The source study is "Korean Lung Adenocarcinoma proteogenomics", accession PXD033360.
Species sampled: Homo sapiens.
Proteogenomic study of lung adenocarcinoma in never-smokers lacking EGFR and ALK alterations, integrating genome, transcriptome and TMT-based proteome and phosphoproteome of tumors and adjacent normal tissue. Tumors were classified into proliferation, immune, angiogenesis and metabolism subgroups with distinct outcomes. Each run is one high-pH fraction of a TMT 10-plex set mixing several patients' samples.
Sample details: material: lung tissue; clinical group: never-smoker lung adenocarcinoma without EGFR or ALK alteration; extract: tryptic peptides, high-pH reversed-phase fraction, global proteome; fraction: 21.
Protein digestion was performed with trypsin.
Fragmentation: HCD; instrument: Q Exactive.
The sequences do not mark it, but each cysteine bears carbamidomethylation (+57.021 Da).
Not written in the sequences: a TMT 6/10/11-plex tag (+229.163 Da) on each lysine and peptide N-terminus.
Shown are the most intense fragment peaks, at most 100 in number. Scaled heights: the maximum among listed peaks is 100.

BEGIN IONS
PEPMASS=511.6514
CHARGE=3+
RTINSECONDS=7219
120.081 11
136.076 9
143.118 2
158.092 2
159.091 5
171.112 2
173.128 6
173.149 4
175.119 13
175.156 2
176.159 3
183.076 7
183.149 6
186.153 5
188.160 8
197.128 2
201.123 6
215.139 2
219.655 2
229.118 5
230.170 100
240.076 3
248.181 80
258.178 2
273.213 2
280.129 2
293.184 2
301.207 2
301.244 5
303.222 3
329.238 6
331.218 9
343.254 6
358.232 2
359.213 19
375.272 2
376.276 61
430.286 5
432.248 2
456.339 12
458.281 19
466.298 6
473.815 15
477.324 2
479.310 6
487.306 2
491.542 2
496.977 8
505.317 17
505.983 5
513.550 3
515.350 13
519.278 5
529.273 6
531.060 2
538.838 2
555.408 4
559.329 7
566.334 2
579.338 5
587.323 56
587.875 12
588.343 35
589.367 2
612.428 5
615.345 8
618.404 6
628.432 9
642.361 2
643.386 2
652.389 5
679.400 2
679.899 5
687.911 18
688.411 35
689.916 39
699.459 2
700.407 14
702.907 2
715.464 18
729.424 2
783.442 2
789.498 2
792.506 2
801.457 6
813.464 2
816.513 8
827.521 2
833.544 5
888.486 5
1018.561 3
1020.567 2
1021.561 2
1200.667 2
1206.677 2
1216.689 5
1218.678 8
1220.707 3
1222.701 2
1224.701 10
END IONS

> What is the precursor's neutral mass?
Take the m/z, subtract 1.00728, multiply what remains by 3, and you get 1531.932 Da.

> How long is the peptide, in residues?
Length: 9 residues.

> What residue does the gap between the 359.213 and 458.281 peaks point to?
The distance between the peaks is 99.068, which fits the residue mass of valine (V), 99.068.

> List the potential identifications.
1. EVEITSLRK (99%)

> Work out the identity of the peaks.
230.170,whole tag
258.178,y_2-NH3++
331.218,a_1
358.232,y_4-NH3++
359.213,b_1
376.276,y_1
430.286,a_2
458.281,b_2
473.815,y_6++
505.983,prec-NH3+++
515.350,y_2-NH3
559.329,a_3
579.338,b_8++
587.323,b_3
587.875,y_8++
628.432,y_3-NH3
700.407,b_4
715.464,y_4-NH3
783.442,b_5-H2O
801.457,b_5
816.513,y_5-NH3
833.544,y_5
888.486,b_6

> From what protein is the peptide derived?
GRIP and coiled-coil domain-containing protein 1 (GCC1, Q96CN9), residues 664 to 672.

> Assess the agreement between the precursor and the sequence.
Calculated m/z 511.6519 implies an error of -1.0 ppm.

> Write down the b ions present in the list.
b1, b2, b3, b4, b5, b6 and b8.